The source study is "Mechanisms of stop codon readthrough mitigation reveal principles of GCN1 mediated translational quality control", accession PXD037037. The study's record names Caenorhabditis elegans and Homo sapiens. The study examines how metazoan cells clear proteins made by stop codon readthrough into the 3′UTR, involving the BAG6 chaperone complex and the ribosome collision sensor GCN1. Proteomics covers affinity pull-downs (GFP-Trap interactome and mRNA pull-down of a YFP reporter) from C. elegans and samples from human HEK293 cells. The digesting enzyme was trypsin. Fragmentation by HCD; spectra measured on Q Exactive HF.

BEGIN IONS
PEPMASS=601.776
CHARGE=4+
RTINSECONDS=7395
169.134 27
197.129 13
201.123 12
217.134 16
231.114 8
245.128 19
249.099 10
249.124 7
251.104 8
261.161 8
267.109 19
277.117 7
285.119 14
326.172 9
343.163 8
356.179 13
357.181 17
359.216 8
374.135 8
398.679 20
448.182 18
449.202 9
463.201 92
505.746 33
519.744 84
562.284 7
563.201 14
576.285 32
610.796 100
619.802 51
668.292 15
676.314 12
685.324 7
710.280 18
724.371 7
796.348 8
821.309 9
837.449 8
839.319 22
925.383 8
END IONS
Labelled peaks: y2 285.119 | y3 448.182 | y4 563.201 | y5 710.280 | y6 839.319 | b5 668.292 | b6 796.348 | b6^2 398.679 | b7 925.383 | b7^2 463.201 | b8^2 519.744 | b9^2 576.285 | b10^2 619.802 | b11^2 685.324 | y2-H2O 267.109 | y6-H2O 821.309 | b10-H2O^2 610.796 | b11-H2O^2 676.314 | internal PV-CO 169.134 | internal PV 197.129 | internal LS 201.123 | internal EF-CO 249.124 | internal EF 277.117 | internal PVE 326.172
Possible sequences:
1. MNREHQELLSMPVEFDYEH | secure
Cleavages seen: 12 of 18
Protein: Vitellogenin-6 (vit-6, P18948)
Protein's organism: Caenorhabditis elegans
Measured neutral mass: 2403.075 Da
Peptide ends: one end was not made by the enzyme